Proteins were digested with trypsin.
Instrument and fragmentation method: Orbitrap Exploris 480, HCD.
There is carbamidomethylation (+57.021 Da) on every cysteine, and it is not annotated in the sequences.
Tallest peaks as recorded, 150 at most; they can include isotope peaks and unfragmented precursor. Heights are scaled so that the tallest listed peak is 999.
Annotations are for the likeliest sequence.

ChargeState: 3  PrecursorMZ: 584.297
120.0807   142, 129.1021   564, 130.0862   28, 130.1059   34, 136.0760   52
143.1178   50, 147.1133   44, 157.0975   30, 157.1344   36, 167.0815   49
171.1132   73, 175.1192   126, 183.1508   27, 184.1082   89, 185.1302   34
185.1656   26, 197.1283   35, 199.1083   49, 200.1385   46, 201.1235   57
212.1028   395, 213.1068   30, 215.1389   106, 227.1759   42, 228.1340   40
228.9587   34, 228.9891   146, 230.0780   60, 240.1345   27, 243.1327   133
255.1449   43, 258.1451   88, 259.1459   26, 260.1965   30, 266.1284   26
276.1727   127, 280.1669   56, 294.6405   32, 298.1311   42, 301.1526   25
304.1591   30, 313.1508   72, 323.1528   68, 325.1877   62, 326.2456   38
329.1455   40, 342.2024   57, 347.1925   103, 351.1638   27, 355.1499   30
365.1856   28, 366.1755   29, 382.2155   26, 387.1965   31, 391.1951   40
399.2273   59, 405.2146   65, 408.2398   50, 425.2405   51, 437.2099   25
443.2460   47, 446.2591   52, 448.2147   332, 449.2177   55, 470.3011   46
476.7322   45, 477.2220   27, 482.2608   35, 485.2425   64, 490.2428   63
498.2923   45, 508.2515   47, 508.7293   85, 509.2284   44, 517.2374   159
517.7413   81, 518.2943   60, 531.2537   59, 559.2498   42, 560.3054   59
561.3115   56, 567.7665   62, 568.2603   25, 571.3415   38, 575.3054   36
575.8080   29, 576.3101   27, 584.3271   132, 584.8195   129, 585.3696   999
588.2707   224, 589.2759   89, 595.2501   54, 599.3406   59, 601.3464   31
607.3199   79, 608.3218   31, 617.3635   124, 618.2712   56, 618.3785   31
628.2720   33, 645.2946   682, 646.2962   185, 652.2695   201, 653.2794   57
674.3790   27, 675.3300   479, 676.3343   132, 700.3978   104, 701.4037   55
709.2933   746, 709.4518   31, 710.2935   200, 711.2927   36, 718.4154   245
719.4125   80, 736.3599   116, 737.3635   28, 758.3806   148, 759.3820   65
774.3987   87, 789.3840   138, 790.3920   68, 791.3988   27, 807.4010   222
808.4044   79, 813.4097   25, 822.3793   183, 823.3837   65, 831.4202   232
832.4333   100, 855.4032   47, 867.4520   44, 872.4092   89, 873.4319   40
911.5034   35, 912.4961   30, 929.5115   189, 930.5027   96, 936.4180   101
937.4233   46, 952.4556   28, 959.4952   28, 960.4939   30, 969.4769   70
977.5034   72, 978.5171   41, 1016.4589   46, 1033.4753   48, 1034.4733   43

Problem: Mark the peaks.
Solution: y1 = 175.1192, y2 = 304.1591, y3 = 391.1951, y4 = 448.2147, y5 = 595.2501, y5++ = 298.1311, y6 = 652.2695, y7 = 709.2933, y7++ = 355.1499, y8 = 822.3793, y9 = 936.4180, y10 = 1033.4753, y10++ = 517.2374, y11++ = 567.7665, b2 = 276.1727, b3 = 405.2146, b4 = 518.2943, b5 = 617.3635, b6 = 718.4154, b7++ = 408.2398, b8 = 929.5115, y5-CH4SO = 531.2537, y5-CH4SO++ = 266.1284, y6-CH4SO = 588.2707, y7-CH4SO = 645.2946, y7-CH4SO++ = 323.1528, y8-CH4SO = 758.3806, y10-CH4SO = 969.4769, y10-NH3 = 1016.4589, y10-CH4SO++ = 485.2425, y10-NH3++ = 508.7293, y11-NH3++ = 559.2498, b3-H2O = 387.1965, b6-H2O = 700.3978, b7-H2O++ = 399.2273, b8-H2O = 911.5034, int LGG = 228.1340, int TPN = 313.1508, int PNL = 325.1877, int ELV = 342.2024, int KELV = 470.3011, imm F = 120.0807, y4 M+1 = 449.2177, y10-NH3++ M+1 = 509.2284, y10++ M+1 = 517.7413, y6-CH4SO M+1 = 589.2759, y7-CH4SO M+1 = 646.2962, b6-H2O M+1 = 701.4037, y7 M+1 = 710.2935, y7 M+2 = 711.2927, b6 M+1 = 719.4125, y8-CH4SO M+1 = 759.3820, y8 M+1 = 823.3837, y9 M+1 = 937.4233, y10 M+1 = 1034.4733

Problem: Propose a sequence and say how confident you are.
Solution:
* FKELVTPNLGGM(ox)GSER | very strong